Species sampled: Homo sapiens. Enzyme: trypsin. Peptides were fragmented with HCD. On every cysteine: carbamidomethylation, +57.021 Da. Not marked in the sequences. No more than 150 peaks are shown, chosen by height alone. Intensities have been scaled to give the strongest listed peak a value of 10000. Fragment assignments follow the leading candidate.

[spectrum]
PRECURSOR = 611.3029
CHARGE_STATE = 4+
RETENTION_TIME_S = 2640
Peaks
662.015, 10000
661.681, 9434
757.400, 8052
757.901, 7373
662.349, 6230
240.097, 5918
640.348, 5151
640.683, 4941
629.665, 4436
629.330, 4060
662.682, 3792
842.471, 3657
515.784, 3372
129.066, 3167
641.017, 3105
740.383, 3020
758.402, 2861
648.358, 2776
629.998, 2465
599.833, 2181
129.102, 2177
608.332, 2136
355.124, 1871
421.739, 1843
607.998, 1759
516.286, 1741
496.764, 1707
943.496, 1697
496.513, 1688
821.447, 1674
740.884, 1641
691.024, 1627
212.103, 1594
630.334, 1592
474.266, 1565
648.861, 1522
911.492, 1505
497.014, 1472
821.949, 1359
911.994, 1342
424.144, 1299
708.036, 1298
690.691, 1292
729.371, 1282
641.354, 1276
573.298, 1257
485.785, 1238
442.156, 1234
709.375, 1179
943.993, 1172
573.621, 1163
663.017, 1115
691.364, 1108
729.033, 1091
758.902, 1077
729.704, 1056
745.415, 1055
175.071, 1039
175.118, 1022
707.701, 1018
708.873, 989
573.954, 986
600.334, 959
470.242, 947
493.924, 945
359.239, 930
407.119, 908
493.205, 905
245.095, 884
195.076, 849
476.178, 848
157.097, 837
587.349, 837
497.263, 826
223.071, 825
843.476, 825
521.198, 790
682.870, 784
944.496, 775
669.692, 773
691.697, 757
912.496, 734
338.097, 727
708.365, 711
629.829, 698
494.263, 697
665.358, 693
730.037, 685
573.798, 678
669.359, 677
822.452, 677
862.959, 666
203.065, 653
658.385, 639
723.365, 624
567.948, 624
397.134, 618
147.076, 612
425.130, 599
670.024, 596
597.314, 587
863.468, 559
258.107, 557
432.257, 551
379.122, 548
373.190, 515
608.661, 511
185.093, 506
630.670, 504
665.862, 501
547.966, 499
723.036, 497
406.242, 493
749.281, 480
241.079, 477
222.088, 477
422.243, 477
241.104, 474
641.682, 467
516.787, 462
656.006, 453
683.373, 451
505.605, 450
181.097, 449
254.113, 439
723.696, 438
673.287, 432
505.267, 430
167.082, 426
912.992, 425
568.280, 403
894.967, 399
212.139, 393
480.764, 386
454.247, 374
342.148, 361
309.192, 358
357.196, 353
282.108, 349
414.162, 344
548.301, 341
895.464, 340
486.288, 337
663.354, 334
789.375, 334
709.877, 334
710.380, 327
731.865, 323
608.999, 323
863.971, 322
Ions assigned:
ion	m/z
y1	175.118
y4	432.257
y9++	515.784
y10++	573.298
y12++	665.358
y13++	708.873
y14++	757.400
y14+++	505.267
y15++	821.447
y15+++	547.966
y16++	894.967
y17++	943.496
y17+++	629.330
y18+++	661.681
y19+++	690.691
y20+++	729.033
b2	258.107
y17-CH4SO++	911.492
b2-H2O	240.097
b2-NH3	241.079
b3-H2O	355.124
b4-H2O	442.156
internal-PPM[Oxidation]	342.148
internal-PM[Oxidation]K	373.190
internal-PPM[Oxidation]K	470.242
y14+++ isotope	505.605
y9++ isotope	516.286
y9++ 2nd isotope	516.787
y15+++ isotope	548.301
y10++ isotope	573.798
y17+++ isotope	629.665
y17+++ 2nd isotope	629.998
y17+++ 3rd isotope	630.334
y18+++ isotope	662.015
y18+++ 2nd isotope	662.349
y18+++ 3rd isotope	662.682
y12++ isotope	665.862
y19+++ isotope	691.024
y19+++ 2nd isotope	691.364
y19+++ 3rd isotope	691.697
y13++ isotope	709.375
y13++ 2nd isotope	709.877
y13++ 3rd isotope	710.380
y20+++ isotope	729.371
y20+++ 2nd isotope	729.704
y20+++ 3rd isotope	730.037
y14++ isotope	757.901
y14++ 2nd isotope	758.402
y14++ 3rd isotope	758.902
y15++ isotope	821.949
y15++ 2nd isotope	822.452
y16++ isotope	895.464
y17-CH4SO++ isotope	911.994
y17-CH4SO++ 2nd isotope	912.496
y17-CH4SO++ 3rd isotope	912.992
y17++ isotope	943.993
y17++ 2nd isotope	944.496
Potential peptides: {"EQDSPPM[Oxidation]KPSALDAIREETGVR": "very high"}
Monoisotopic mass: 2441.1857 Da
Intensity explained: 53%
Neutral mass: 2441.182 Da
Stretches of unproven order: E1-Q2, A11-L12, A14-E18, T19-V21